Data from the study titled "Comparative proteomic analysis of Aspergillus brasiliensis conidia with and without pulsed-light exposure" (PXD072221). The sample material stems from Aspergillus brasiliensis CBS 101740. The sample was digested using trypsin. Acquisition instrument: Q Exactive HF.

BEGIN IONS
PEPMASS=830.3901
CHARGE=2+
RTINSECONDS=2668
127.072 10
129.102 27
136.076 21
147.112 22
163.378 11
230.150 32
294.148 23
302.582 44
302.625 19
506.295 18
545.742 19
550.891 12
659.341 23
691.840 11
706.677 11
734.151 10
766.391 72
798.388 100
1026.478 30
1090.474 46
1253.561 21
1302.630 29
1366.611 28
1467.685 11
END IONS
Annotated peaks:
* 147.112 = y1
* 294.148 = y2
* 1090.474 = b10
* 545.742 = b10++
* 1253.561 = b11
* 1366.611 = b12
* 129.102 = y1-H2O
* 230.150 = y2-CH4SO
* 506.295 = y4-CH4SO
* 1026.478 = b10-CH4SO
* 1302.630 = b12-CH4SO
* 798.388 = p-CH4SO++
* 136.076 = immonium Y
Leading candidate: VDM(ox)AGRDLTDYLM(ox)K
Est. probability: 90%
Molecular formula: C69H114N18O25S2; Theoretical neutral mass: 1658.7644 Da; Error: +0.8 ppm; Backbone bonds with an ion: 4 of 13; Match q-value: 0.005; Source protein: Actin, gamma (ASPBRDRAFT_46489, A0A1L9UBY1); Location: 178-191; Order not shown by the fragments: V1-D10